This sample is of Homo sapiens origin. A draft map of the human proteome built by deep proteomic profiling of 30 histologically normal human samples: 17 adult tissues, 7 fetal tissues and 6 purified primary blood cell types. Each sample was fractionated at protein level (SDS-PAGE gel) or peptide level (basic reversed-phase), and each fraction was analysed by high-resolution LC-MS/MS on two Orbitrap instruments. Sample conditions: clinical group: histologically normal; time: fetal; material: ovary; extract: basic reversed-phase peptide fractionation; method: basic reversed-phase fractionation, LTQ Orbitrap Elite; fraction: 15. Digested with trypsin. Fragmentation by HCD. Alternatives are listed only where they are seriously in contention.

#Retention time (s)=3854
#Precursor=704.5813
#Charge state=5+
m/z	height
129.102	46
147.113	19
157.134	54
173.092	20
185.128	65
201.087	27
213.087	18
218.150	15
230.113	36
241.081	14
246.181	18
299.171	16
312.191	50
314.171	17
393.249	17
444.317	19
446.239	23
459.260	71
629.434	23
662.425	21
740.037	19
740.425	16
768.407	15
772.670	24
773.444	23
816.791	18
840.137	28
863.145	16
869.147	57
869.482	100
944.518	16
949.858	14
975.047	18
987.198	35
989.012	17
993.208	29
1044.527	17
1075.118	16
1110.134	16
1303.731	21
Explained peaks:
mz,ion
147.113,y_1 +K
218.150,y_2 +A
444.317,y_4 +LL
629.434,y_6 +GK
975.047,y_17 2+
1110.134,y_20 2+ +AAK
740.425,y_20 3+
773.444,y_21 3+ +V
840.137,y_23 3+ +AE
869.147,y_24 3+ +S
949.858,y_26 3+ +EI
185.128,b_2 +LA
314.171,b_3 +E
129.102,y_1-H2O
157.134,a_2
869.482,y_24 3+ iso1
Candidates:
1) LAETQEEISAEVAAKAERVHELNEEIGKLLAK, probability 0.90
Modifications: none; Molecular formula: C152H256N42O53; Backbone bonds with an ion: 12 of 31; Protein: Putative RNA-binding protein Luc7-like 2 (LUC7L2, Q9Y383); Protein's organism: Homo sapiens; Order not shown by the fragments: L1-A2, T4-E6, E7-I8, A10-E11, A13-K15, A16-I26, G27-K28